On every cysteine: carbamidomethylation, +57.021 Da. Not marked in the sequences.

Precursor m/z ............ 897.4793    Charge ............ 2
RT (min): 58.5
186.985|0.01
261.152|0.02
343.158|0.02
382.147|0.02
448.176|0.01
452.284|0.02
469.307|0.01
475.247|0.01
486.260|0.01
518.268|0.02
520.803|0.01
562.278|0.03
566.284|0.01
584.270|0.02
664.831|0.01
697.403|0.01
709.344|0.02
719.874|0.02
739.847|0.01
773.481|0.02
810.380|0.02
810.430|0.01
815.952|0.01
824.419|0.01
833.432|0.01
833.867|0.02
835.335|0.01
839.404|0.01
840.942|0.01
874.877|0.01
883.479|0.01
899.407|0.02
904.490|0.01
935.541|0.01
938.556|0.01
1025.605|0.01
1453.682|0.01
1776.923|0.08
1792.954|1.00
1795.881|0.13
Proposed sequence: IKVQNNQLFFSVDNK
Conf.: 90%
Mods: none
Molecular formula: C81H128N22O24
Explained intensity: 11%
Observed mass: 1792.944 Da
Residues the ladder does not order: K2-V3, Q7-L8, V12-D13
Marked peaks:
* 261.15 = y2
* 452.28 = b4-NH3
* 469.31 = b4
* 475.25 = y4
* 562.28 = y5
* 697.40 = b6
* 709.34 = y6
* 824.42 = b14++
* 839.40 = y7-NH3
* 840.94 = y14++
* 938.56 = b8
* 1453.68 = y12

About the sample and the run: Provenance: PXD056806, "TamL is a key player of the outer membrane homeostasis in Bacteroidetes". The sample under study is from Flavobacterium johnsoniae. Digestion was done with trypsin. Data acquired on timsTOF Pro.